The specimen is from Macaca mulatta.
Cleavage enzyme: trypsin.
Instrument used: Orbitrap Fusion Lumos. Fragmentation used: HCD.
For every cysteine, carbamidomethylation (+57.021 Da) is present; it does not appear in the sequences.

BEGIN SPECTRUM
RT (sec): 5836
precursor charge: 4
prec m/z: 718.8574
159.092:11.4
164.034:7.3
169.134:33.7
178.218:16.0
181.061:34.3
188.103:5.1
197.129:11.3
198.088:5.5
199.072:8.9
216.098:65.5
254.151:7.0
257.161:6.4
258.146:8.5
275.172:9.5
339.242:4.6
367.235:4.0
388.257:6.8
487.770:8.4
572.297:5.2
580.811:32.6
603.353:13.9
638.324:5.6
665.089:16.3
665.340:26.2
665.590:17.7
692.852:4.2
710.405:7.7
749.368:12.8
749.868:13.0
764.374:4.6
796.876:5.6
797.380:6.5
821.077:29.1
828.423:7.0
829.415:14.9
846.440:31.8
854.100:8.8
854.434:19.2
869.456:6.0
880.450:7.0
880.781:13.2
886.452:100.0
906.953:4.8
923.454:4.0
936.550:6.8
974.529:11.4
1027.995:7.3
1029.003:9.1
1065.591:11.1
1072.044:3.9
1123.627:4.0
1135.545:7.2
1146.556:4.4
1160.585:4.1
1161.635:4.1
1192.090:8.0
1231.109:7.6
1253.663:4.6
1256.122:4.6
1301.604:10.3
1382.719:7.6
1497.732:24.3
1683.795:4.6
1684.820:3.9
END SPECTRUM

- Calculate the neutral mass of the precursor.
  By the relation M = (m/z − 1.00728) × 4, M is 2871.400 Da.

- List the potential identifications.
  SQPVGLWRQVEGMEDWKQDSQLQK
Est. probability: 0.99

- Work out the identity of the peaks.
  159.092 [Imm-W], 169.134 [PV-CO internal], 188.103 [a2], 197.129 [PV internal], 198.088 [b2-H2O], 199.072 [b2-NH3], 216.098 [b2], 254.151 [PVG internal], 257.161 [y2-H2O], 258.146 [y2-NH3], 275.172 [y2], 367.235 [PVGL internal], 388.257 [y3], 487.770 [y8++], 572.297 [y9-NH3++], 580.811 [y9++], 603.353 [y5], 638.324 [y10++], 665.089 [y22++++], 665.340 [y22++++ M+1], 665.590 [y22++++ M+2], 764.374 [y18+++], 796.876 [y13++], 797.380 [y13++ M+1], 821.077 [y20+++], 828.423 [y7-H2O], 829.415 [y7-NH3], 846.440 [y7], 854.100 [y21+++], 854.434 [y21+++ M+1], 886.452 [y22+++], 974.529 [y8], 1135.545 [b19++], 1231.109 [y20++]